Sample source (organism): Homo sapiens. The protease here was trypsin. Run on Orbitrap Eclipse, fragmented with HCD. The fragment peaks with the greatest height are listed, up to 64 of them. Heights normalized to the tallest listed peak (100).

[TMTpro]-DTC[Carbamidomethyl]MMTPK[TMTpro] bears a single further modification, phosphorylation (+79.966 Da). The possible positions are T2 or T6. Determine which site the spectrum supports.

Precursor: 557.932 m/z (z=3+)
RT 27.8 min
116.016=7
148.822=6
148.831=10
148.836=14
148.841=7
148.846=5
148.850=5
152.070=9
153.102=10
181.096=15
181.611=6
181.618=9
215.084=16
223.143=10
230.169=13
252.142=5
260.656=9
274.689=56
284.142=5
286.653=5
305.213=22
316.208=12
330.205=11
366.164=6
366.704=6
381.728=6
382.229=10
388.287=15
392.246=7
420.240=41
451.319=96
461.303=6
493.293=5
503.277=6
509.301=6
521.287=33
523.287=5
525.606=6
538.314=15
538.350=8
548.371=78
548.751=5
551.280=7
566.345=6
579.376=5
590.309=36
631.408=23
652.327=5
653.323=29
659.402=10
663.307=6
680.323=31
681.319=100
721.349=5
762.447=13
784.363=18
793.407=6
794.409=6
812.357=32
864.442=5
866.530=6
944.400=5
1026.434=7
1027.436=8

Fits T6, not T2: b2 at 521.287, b3 at 681.319 and b4 at 812.357. T6 carries the modification: [TMTpro]-DTC[Carbamidomethyl]MMT[Phospho]PK[TMTpro].

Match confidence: firm, 99%
Explained peaks: [(274.689, "y2++"), (305.213, "whole tag"), (316.208, "y3-H3PO4++"), (381.728, "y4-H3PO4++"), (392.246, "a1"), (420.240, "b1"), (451.319, "y1"), (493.293, "a2"), (503.277, "b2-H2O"), (521.287, "b2"), (548.371, "y2"), (631.408, "y3-H3PO4"), (653.323, "a3"), (663.307, "b3-H2O"), (681.319, "b3"), (762.447, "y4-H3PO4"), (784.363, "a4"), (812.357, "b4"), (1026.434, "b6-H3PO4"), (1027.436, "b6-H3PO4 isotope")]